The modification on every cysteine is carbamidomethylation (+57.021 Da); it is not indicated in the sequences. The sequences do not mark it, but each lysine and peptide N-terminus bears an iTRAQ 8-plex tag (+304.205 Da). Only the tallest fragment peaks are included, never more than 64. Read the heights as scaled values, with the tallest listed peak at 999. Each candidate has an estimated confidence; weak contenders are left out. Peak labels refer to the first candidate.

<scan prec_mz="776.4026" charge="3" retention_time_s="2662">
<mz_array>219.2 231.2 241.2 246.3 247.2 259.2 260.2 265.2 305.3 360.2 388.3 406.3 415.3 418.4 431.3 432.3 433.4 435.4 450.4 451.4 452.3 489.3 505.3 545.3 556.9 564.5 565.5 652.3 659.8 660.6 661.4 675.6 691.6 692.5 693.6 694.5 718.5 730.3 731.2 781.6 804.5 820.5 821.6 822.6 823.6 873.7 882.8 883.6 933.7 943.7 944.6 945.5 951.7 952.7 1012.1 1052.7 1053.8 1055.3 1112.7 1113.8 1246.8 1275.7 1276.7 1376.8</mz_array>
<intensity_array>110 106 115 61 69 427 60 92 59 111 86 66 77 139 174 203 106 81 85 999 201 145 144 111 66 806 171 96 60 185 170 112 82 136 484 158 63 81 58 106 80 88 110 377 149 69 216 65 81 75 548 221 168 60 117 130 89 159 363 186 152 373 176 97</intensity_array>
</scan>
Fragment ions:
- y1 +K, 451.4
- y2 +L, 564.5
- y3 +E, 693.6
- y4 +E, 822.6
- y5 +E, 951.7
- y6 +T, 1052.7
- y9^2+ +PAY, 692.5
- b1 +T, 406.3
- b2 +V, 505.3
- b4 +EM(ox), 781.6
- b5 +Y, 944.6
- b7 +PA, 1112.7
- b7^2+, 556.9
- b8 +Y, 1275.7
- b9 +T, 1376.8
- b12^2+ +EEE, 882.8
- y3-H2O, 675.6
- y4-H2O, 804.5
- y5-H2O, 933.7
- b12-H2O^2+, 873.7
- y1 isotope, 452.3
- y2 isotope, 565.5
- y3 isotope, 694.5
- y4 isotope, 823.6
- b5 isotope, 945.5
- y6 isotope, 1053.8
- b7 isotope, 1113.8
- b8 isotope, 1276.7
Proposed peptide: TVEM(ox)YPAYTEEELK (prob. 99%)
Formula: C90[13C]14H163N21[15N]2O34S
Calculated monoisotopic mass: 2326.1864 Da
Precursor mass error: -0.2 ppm
From protein: Nucleobindin-1 (Nucb1, Q63083)
Protein positions: 334-347
Precursor neutral mass: 2326.186 Da
Order taken from the database: E3-M4, P6-A7

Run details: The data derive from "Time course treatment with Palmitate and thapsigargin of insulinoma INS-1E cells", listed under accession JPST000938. The biological source of the sample is Rattus rattus. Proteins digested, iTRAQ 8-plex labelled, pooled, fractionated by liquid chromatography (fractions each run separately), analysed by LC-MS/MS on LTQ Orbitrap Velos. Recorded for this sample: material: INS-1E insulinoma cells; strain: INS-1E. For digestion, trypsin was used. These are CID spectra acquired on LTQ Orbitrap Velos. Expect fragment mass errors of up to 0.5 m/z.